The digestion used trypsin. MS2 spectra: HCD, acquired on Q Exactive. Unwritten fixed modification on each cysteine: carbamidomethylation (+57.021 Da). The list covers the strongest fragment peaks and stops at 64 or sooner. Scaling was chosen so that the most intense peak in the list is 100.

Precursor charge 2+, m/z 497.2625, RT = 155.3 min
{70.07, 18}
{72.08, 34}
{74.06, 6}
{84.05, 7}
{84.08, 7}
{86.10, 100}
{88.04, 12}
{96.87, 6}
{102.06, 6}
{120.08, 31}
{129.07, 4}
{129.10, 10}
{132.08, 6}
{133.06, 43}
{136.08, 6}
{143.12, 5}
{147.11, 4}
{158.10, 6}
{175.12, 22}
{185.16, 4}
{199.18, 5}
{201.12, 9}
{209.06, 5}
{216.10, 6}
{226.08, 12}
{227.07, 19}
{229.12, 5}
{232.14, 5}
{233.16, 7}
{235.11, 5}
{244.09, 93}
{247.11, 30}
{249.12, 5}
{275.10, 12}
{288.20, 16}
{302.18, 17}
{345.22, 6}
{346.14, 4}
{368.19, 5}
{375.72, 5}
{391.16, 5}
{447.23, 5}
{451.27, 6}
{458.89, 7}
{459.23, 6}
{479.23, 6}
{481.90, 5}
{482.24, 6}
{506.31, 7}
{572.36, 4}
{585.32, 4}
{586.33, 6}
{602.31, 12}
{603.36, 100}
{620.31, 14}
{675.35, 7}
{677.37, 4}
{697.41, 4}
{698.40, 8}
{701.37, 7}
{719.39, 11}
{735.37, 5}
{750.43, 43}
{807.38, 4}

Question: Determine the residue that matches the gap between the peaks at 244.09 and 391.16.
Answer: Measured gap 147.07 versus residue mass 147.07: a match to phenylalanine (F).

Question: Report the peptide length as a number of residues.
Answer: 8 amino acid residues.

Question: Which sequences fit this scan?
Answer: {"DQFPAFIR": "99%"}

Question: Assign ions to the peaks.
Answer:
y1	175.12
y2	288.20
y4	506.31
y5	603.36
y5²⁺	302.18
y6	750.43
y6²⁺	375.72
b2	244.09
b3	391.16
y5-NH3	586.33
b2-H2O	226.08
b2-NH3	227.07
a1	88.04
a2	216.10
Imm-P	70.07
Imm-Q-NH3	84.05
Imm-L/I	86.10
Imm-F	120.08

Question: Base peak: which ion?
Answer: The signal at m/z 86.10 is annotated Imm-L/I: the immonium ion of leucine or isoleucine.

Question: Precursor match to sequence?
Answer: We calculate m/z 497.2613, so the error is +2.5 ppm.